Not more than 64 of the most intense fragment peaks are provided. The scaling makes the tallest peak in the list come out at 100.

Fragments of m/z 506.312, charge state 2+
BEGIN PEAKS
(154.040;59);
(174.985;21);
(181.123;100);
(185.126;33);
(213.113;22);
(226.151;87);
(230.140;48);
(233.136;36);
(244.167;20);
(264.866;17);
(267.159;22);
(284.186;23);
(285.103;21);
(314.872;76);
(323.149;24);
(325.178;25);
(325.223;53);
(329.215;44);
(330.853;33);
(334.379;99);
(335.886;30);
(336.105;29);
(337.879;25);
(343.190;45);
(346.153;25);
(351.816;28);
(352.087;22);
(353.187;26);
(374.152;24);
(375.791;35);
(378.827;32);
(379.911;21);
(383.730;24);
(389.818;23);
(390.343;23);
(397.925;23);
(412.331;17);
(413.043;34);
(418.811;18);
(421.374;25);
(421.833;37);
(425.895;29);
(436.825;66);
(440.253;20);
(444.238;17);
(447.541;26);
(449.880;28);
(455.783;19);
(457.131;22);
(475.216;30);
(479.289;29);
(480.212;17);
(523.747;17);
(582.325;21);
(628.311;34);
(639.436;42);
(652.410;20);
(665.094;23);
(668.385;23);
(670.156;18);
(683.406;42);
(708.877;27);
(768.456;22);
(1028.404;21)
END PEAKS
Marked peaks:
226.15	y2-H2O
244.17	y2
325.22	y3-H2O
329.22	b3
444.24	b4
455.78	y8++
683.41	y6
768.46	b7
Putative peptide: TKVDKPVPK (0.90)
Modified residues: none | Matched intensity: 15% | Bonds covered: 4 of 8 | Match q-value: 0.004 | Precursor neutral mass: 1010.609 Da

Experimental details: Experimental condition: organism: Canis lupus familiaris; material: serum. The peptides result from digestion with trypsin.